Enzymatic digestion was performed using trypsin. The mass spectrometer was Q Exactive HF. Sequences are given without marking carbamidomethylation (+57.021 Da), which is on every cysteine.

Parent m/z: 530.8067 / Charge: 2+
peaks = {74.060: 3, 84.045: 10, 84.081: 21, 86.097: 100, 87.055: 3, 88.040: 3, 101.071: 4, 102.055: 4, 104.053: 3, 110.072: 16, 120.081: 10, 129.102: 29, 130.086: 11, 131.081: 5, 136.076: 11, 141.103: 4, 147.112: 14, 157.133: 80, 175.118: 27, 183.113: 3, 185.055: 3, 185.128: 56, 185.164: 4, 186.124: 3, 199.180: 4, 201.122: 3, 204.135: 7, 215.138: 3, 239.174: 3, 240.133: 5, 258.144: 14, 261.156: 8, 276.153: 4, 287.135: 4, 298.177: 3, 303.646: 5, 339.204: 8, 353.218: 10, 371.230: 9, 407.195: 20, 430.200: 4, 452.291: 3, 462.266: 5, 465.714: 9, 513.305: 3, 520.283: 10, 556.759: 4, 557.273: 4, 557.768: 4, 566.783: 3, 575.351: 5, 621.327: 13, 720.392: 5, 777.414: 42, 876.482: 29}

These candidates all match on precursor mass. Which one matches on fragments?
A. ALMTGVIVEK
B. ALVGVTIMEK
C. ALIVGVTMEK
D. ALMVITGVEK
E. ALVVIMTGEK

Answer B: ALVGVTIMEK.

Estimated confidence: high, 99%
Fragment assignments: y1 (147.112), y2 (276.153), y3 (407.195), y4 (520.283), y5 (621.327), y6 (720.392), y7 (777.414), y8 (876.482), b2 (185.128), y1-H2O (129.102), y1-NH3 (130.086), y2-H2O (258.144), a2 (157.133), internal-VT-H2O (183.113), internal-VT (201.122), internal-TI (215.138), internal-GVTI (371.230), imm(T) (74.060), imm(E-H2O) (84.045), imm(K-NH3) (84.081), imm(L/I) (86.097), imm(E) (102.055), imm(M) (104.053)